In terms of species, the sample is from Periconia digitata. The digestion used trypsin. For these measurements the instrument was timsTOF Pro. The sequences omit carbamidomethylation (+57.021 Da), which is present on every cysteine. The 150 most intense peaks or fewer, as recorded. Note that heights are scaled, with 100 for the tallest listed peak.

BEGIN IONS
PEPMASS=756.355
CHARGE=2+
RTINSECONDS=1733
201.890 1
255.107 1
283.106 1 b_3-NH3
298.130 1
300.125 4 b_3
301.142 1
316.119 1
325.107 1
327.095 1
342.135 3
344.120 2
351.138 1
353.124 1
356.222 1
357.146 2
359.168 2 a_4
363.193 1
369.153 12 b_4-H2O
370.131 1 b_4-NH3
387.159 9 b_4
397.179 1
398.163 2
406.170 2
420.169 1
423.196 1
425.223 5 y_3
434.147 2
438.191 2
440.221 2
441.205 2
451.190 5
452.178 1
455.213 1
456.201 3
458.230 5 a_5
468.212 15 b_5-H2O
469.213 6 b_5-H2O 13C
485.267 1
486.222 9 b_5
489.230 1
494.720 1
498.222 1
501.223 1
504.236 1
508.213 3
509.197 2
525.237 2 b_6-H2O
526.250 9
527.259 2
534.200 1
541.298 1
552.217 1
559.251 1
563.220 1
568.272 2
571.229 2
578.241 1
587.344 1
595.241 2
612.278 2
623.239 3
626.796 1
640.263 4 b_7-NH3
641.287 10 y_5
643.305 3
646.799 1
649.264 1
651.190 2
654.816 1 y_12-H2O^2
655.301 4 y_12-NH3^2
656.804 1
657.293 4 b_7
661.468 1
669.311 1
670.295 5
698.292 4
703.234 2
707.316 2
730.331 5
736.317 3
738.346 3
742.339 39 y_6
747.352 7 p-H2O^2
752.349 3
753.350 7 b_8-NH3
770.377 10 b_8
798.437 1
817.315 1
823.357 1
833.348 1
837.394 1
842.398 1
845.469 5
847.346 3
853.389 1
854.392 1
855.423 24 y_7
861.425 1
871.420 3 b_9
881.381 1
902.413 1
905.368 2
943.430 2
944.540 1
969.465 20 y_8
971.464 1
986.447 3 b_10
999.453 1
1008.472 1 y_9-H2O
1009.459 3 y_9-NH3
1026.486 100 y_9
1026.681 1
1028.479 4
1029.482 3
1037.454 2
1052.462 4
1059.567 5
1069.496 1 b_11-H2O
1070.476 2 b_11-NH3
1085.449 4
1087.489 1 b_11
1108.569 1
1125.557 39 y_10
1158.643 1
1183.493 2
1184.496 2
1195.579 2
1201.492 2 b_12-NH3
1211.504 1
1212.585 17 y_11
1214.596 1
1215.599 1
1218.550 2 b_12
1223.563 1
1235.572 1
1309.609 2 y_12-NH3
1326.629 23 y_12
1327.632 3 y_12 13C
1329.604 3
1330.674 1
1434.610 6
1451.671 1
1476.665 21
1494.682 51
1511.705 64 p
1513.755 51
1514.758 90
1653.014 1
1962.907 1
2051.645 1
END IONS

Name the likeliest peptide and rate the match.
ANNSVGNITDTMFK
Confidence in the match: 99%

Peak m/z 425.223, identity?
Peak at m/z 425.223, assigned y_3: the last 3 residues (MFK), charge 1+.

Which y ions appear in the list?
y3, y5, y6, y7, y8, y9, y10, y11 and y12.